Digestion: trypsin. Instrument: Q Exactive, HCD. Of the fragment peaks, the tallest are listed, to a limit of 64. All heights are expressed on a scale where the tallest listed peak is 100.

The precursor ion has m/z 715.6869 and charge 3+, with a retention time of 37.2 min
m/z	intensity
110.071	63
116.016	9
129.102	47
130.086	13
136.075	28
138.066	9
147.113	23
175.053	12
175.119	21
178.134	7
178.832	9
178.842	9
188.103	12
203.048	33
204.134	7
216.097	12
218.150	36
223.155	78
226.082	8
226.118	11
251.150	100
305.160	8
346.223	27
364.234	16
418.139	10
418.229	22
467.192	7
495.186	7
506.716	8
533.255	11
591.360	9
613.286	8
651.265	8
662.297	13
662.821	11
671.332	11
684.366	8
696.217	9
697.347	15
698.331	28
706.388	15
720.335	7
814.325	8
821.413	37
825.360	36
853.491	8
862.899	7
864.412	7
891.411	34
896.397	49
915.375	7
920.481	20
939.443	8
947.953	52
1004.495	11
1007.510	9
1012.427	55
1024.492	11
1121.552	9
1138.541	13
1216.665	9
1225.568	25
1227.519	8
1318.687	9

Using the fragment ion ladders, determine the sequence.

Precursor m/z 715.6869 at 3+ works out to 2144.039 Da neutral mass.

y ladder (C-terminus first), start = water + proton (19.018):
y1 147.113: +128.095 = K
y2 218.150: +71.037 = A
y4 418.229: +200.079 = a gap that fits A + E (order open)
y5 533.255: +115.026 = D
y6 662.297: +129.042 = E
y7 825.360: +163.063 = Y
y8 896.397: +71.037 = A
y9 1024.492: +128.095 = K
y10 1138.541: +114.049 = N
y11 1225.568: +87.027 = S
Intact peptide (MH+) less the final y ion: 919.48 = a gap of unknown composition

The b-ion series, read from the N-terminus, with a start of 1.007 (one proton):
b2 251.150: +250.143 = a gap that fits H + L/I (order open)
b3 364.234: +113.084 = L/I
b ion 591.360: +227.126 = a gap that fits A + R, or L/I + N, or Q + V (order open)
b ion 706.388: +115.028 = D
b ion 821.413: +115.025 = D
b ion 920.481: +99.068 = V
b ion 1007.510: +87.029 = S
b ion 1121.552: +114.042 = N

Result: (250.143 Da)L(227.126 Da)DDVSNKAYED(200.079 Da)AK, incomplete where a mass is shown. Leu and Ile weigh the same, so both are written L.

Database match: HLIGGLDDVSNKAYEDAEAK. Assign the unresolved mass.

HL accounts for the 250.143 gap (calc. 250.143).
GGL accounts for the 227.126 gap (calc. 227.127).
AE accounts for the 200.079 gap (calc. 200.080).
Calculated mass 2144.039 Da; observed 2144.039 Da.

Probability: 0.99
Assignments: [(147.113, "y1 +K"), (218.150, "y2 +A"), (418.229, "y4 +AE"), (533.255, "y5 +D"), (662.297, "y6 +E"), (825.360, "y7 +Y"), (896.397, "y8 +A"), (1024.492, "y9 +K"), (1138.541, "y10 +N"), (1225.568, "y11 +S"), (613.286, "y11++"), (662.821, "y12++ +V"), (720.335, "y13++ +D"), (862.899, "y16++ +GLD"), (891.411, "y17++ +G"), (947.953, "y18++ +I"), (1004.495, "y19++ +L"), (251.150, "b2 +HL"), (364.234, "b3 +I"), (591.360, "b6 +GGL"), (706.388, "b7 +D"), (821.413, "b8 +D"), (920.481, "b9 +V"), (1007.510, "b10 +S"), (1121.552, "b11 +N"), (864.412, "b16++"), (129.102, "y1-H2O"), (130.086, "y1-NH3"), (939.443, "y18-NH3++"), (346.223, "b3-H2O"), (223.155, "a2"), (110.071, "imm H"), (136.075, "imm Y")]